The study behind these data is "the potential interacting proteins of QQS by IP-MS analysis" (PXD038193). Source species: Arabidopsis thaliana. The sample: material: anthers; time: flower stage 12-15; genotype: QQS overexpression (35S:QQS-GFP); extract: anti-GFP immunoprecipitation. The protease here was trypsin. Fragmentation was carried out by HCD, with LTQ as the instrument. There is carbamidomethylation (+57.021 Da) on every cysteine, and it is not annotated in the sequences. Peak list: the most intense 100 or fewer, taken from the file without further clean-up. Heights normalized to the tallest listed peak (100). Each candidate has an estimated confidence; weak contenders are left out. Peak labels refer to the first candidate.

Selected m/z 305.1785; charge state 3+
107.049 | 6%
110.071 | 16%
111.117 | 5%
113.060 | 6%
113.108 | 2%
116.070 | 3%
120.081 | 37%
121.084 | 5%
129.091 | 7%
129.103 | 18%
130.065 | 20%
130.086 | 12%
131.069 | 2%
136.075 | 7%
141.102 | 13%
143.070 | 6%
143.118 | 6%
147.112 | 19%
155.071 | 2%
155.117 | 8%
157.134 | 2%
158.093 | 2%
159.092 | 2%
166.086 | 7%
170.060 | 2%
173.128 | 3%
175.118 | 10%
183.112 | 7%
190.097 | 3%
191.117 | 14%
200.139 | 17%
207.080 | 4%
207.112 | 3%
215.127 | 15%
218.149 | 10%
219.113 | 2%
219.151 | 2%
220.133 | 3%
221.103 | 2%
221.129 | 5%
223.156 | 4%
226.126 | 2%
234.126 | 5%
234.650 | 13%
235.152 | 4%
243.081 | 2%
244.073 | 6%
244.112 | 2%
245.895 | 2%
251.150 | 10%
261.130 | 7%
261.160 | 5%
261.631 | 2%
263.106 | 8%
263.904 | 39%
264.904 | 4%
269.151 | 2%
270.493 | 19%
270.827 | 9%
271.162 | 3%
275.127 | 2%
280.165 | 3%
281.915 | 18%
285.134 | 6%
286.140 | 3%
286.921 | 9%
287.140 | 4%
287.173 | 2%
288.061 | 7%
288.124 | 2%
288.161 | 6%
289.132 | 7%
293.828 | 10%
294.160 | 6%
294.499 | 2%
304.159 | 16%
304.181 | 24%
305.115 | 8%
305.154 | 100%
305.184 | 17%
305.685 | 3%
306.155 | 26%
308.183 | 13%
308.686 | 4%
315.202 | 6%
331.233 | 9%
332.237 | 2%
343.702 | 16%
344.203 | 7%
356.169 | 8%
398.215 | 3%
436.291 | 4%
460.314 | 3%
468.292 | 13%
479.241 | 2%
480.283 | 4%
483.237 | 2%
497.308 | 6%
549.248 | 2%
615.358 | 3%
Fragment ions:
y1 +K	147.11
y2 +A	218.15
y3 +L	331.23
y4 +H	468.29
y4²⁺	234.65
y5 +F	615.36
y5²⁺	308.18
y6²⁺ +A	343.70
y1-H2O	129.10
y1-NH3	130.09
a2	200.14
int. AFH	356.17
int. FHL	398.22
immonium H	110.07
immonium F	120.08
immonium F 13C	121.08
y2 13C	219.15
y4²⁺ 13C	235.15
y5²⁺ 13C	308.69
y3 13C	332.24
y6²⁺ 13C	344.20
What it could be:
1. NIAFHLAK: 90%
Mods: none | Elemental formula: C43H68N12O10 | Theoretical neutral mass: 912.5181 Da | Mass error: -4.9 ppm | Backbone bonds with an ion: 6 of 7 | Residues whose order the peaks leave open: N1-I2